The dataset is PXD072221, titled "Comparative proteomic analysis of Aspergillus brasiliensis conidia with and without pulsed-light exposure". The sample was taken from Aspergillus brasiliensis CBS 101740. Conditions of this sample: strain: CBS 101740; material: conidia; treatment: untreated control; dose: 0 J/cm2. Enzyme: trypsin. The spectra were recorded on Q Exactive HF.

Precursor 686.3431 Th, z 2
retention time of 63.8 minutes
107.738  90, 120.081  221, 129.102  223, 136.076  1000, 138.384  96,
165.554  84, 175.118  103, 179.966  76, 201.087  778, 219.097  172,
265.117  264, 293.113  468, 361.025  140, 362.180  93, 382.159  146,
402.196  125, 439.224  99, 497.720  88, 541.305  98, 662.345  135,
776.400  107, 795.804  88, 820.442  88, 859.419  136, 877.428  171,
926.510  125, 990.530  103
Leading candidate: ASKDFLNTLYEA (very high, 99%)
Modifications: none | Formula: C62H94N14O21 | Calculated mass: 1370.6718 Da | Precursor mass error: -0.1 ppm | Share of listed intensity explained: 74% | Backbone bonds with an ion: 6 of 11 | Order not fixed by the main ion series: A1-D4, F5-L6, E11-A12
Ion assignments: 219.097 y2; 382.159 y3; 402.196 b4; 662.345 b6; 776.400 b7; 877.428 b8; 439.224 b8^2; 990.530 b9; 201.087 y2-H2O; 859.419 b8-H2O; 265.117 YE-CO internal; 293.113 YE internal; 120.081 Imm-F; 136.076 Imm-Y